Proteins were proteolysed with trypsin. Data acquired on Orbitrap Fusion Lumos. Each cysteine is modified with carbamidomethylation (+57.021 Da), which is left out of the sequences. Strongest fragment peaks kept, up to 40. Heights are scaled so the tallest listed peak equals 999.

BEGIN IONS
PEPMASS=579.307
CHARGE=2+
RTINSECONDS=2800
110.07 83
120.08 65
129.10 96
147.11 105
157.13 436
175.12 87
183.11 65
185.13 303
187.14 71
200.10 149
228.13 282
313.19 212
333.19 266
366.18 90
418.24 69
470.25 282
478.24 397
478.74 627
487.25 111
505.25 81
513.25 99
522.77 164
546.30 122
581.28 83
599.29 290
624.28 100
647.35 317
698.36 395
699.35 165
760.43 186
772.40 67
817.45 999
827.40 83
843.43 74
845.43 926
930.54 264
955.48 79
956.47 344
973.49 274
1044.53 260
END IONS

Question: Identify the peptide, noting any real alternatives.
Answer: LAQFVEHWK
Estimated probability: 99%
Runners-up: n/a

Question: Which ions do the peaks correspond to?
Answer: y1 at 147.11; y2 at 333.19; y3 at 470.25; y4 at 599.29; y5 at 698.36; y6 at 845.43; y7 at 973.49; y7++ at 487.25; y8 at 1044.53; y8++ at 522.77; b2 at 185.13; b3 at 313.19; y1-H2O at 129.10; y4-H2O at 581.28; y7-H2O at 955.48; y7-NH3 at 956.47; y7-H2O++ at 478.24; y7-NH3++ at 478.74; a2 at 157.13; int AQ at 200.10; int VEH at 366.18; int FVEH at 513.25; imm H at 110.07; imm F at 120.08
Looks chimeric with: AGVIGLTQTAAR, 2+, precursor 579.33. Ions: y1 at 175.12; b3 at 228.13; y4 at 418.24; y5 at 546.30; y6 at 647.35; y7 at 760.43; y8 at 817.45; y9 at 930.54